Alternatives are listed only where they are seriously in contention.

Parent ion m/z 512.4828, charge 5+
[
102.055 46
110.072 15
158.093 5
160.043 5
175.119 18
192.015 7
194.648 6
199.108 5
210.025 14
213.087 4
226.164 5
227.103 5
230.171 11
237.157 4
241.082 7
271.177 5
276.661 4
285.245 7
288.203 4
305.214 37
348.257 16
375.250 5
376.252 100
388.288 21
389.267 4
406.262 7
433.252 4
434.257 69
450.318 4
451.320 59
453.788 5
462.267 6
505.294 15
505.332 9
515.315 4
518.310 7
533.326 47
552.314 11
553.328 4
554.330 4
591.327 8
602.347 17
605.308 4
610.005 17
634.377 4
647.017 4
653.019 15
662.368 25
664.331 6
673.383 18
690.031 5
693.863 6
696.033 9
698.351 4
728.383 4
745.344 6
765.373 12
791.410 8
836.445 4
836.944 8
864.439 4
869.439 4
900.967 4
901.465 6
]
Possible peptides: {"[TMTpro]-APEEGALREEHEEAVRK[TMTpro]": "very high, 99%"}
PTMs: a TMTpro tag on the N-terminus and a TMTpro tag on K17 | Formula: C97[13C]14H182N28[15N]4O36 | Cleavages seen: 9 of 16 | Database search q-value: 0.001 | Measured neutral mass: 2557.378 Da | Order taken from the database: G5-E10, A14-R16
Peak assignments:
b1	376.25
y1	451.32
imm E	102.06
whole tag	305.21
b3	602.35
y13^3	610.01
a1	348.26
imm H	110.07
y14^3	653.02
y15^3	696.03
y6^2	518.31
b10^2	693.86
y5^2	453.79
y1^2	226.16
y4^2	389.27
y16^3	728.38

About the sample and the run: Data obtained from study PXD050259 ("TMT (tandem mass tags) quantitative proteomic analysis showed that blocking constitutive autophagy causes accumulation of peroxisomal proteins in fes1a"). The sample material stems from Arabidopsis thaliana. Proteolysis: trypsin. Instrument = Q Exactive HF; fragmentation = HCD.